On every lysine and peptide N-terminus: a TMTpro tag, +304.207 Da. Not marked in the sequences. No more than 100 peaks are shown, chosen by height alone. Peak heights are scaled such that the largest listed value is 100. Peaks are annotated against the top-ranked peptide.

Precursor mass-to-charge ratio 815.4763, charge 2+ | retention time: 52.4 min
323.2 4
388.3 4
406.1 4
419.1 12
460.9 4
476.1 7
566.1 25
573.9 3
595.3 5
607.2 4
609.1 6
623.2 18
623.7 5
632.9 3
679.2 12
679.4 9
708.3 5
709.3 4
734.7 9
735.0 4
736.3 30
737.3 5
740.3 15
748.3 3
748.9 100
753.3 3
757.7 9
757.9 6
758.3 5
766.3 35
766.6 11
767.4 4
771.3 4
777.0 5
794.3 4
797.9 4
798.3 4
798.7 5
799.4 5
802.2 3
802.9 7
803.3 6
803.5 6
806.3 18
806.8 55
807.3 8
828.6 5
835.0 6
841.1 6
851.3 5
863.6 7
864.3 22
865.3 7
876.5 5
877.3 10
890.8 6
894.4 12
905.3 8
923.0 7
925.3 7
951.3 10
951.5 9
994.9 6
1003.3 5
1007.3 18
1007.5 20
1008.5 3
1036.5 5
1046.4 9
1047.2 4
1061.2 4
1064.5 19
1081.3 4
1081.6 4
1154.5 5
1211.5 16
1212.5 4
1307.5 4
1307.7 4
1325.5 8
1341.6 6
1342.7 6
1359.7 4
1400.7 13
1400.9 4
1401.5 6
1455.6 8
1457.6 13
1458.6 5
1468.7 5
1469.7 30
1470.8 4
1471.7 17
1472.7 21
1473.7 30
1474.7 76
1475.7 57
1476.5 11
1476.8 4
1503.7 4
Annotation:
- b1+, 419.1
- b2+, 476.1
- y2+, 566.1
- b3+, 623.2
- y3+, 679.2
- a4+, 708.3
- b4+, 736.3
- b4+ isotope, 737.3
- y4-H2O+, 748.3
- b8++, 748.9
- y4+, 766.3
- parent-H2O++, 806.8
- b5+, 864.3
- b5+ isotope, 865.3
- y5-NH3+, 877.3
- y5+, 894.4
- b6+, 951.3
- y6+, 1007.5
- y6+ isotope, 1008.5
- b7-H2O+, 1046.4
- b7-H2O+ isotope, 1047.2
- b7+, 1064.5
- y7+, 1154.5
- y8+, 1211.5
- y8+ isotope, 1212.5
- a8+, 1468.7
Best hit: NGFIQSLKD
ID confidence: 99%
Modified residues: only the fixed ones; Formula: C61[13C]14H122N14[15N]4O21; Share of listed intensity explained: 41%; Backbone bonds with an ion: 8 of 8; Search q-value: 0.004; Source protein: Immunoglobulin G-binding protein A (spa, P38507); Measured neutral mass: 1628.938 Da; Order taken from the database: none

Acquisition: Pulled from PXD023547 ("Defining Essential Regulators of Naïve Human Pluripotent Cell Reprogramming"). Organism: Homo sapiens. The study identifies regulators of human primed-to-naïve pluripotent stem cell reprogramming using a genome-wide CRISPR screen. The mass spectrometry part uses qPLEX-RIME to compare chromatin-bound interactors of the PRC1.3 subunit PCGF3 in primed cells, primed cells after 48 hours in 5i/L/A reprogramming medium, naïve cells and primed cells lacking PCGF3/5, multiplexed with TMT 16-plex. Recorded for this sample: material: pluripotent stem cell chromatin; extract: anti-PCGF3+5 chromatin immunoprecipitation (RIME). The proteins had been digested by trypsin. MS/MS on Orbitrap Fusion Lumos, fragmentation by CID. MS2 resolution: low (0.5 m/z tolerance).